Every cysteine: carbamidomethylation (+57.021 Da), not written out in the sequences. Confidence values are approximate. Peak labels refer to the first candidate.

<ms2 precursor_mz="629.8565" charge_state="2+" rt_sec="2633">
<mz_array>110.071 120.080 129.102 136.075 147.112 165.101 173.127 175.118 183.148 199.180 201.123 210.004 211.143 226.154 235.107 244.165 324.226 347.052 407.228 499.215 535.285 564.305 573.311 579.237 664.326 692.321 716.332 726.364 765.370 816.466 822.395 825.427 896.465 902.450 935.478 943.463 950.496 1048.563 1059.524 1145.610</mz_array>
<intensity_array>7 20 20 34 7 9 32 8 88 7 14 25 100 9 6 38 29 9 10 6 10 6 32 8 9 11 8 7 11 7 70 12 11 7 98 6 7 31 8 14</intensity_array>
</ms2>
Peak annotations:
211.143 → b2
935.478 → y8
183.148 → a2
822.395 → y7
244.165 → y2
136.075 → imm(Y)
573.311 → y10^2
1048.563 → y9
324.226 → b3
129.102 → y1-H2O
1145.610 → y10
765.370 → y6
535.285 → y4
407.228 → y3
226.154 → y2-H2O
664.326 → y5
147.112 → y1
564.305 → y10-H2O^2
ID: IPIIGTEQYPK
ID confidence: high
Precursor mass error: +1.2 ppm
From protein: Isochorismatase domain-containing protein 1-like (LOC116298467, A0A6P8I4K3)
Location: 50-60
Neutral mass: 1257.698 Da

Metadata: This one is from Actinia fragacea. The sample: extract: SDT buffer protein extract, trypsin digest. The peptides come from proteins digested with trypsin. Recorded on Q Exactive HF.